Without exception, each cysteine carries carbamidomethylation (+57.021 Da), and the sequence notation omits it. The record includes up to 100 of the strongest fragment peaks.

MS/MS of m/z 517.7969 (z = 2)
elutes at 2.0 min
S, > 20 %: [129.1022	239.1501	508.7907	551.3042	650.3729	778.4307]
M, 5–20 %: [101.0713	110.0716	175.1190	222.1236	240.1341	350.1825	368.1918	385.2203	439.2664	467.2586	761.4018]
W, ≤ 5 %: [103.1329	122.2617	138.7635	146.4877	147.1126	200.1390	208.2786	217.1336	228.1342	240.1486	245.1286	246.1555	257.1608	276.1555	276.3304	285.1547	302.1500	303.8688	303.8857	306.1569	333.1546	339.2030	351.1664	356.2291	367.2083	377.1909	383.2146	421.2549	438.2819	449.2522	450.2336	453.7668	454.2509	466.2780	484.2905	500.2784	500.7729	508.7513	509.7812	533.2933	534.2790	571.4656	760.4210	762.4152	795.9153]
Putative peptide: QKQVPAHAR (almost certain, 99%)
Molecular formula: C44H75N17O12 | Calculated mass: 1033.5781 Da | Precursor mass error: +1.1 ppm | Bonds covered: 8 of 8 | Source protein: Complement factor B (CFB, P00751) | Residues: 731-739 | Observed mass: 1033.579 Da | Residues the ladder does not order: none
Peak annotations:
- y5, 551.3042
- y7, 778.4307
- prec-H2O^2, 508.7907
- b2-H2O, 239.1501
- y6, 650.3729
- b2-NH3, 240.1341
- b4-NH3, 467.2586
- y1, 175.1190
- b3-NH3, 368.1918
- b3, 385.2203
- y7-NH3, 761.4018
- imm. H, 110.0716
- a1, 101.0713
- b4-H2O, 466.2780
- y8^2, 453.7668
- b2, 257.1608
- b3-H2O, 367.2083
- y3, 383.2146
- y5-NH3, 534.2790
- int(KQV), 356.2291
- y4, 454.2509
- y2, 246.1555
- int(QV-CO), 200.1390
- y5^2, 276.1555
- int(QV), 228.1342
- int(PAH), 306.1569
- b4, 484.2905
- int(PAHA), 377.1909

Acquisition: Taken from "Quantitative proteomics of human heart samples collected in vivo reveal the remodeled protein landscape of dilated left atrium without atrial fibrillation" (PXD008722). The biological source of the sample is Homo sapiens. Conditions of this sample: material: right atrium biopsy; clinical group: mitral valve regurgitation; fraction: 7. The digest was prepared with trypsin. Spectra were acquired by HCD fragmentation; the instrument was Q Exactive.